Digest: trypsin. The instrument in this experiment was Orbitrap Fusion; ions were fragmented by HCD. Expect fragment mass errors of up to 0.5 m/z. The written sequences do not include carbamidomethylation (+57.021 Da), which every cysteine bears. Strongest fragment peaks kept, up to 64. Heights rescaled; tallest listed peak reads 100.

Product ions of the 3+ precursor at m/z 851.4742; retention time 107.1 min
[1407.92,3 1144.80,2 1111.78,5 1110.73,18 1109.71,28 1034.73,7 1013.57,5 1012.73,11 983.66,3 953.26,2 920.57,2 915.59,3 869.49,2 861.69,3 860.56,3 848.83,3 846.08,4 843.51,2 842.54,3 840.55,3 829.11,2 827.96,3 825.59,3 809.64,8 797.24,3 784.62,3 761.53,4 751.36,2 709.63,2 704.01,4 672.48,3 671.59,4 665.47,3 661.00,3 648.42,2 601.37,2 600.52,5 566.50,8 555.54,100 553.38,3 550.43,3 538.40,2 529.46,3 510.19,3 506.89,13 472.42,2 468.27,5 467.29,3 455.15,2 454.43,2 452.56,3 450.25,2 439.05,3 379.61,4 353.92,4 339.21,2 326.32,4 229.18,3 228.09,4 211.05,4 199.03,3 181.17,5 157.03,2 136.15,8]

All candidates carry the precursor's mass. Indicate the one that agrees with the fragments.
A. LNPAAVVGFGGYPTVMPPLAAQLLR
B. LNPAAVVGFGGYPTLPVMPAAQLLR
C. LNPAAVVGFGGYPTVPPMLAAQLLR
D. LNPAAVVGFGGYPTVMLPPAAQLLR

Option: C; peptide: LNPAAVVGFGGYPTVPPMLAAQLLR. b and y ions that find a matching peak: 15 for A, 13 for B, 17 for C and 14 for D.

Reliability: very strong
Ion assignments:
- 136.15: imm(Y)
- 467.29: b5
- 506.89: y9++
- 529.46: y4
- 555.54: y10++
- 566.50: b6
- 600.52: y5
- 601.37: y5 isotope
- 665.47: b7
- 671.59: y6
- 704.01: y13++
- 784.62: y7
- 842.54: y16++
- 869.49: b9
- 915.59: y8
- 983.66: b11
- 1012.73: y9
- 1013.57: y9 isotope
- 1109.71: y10
- 1110.73: y10 isotope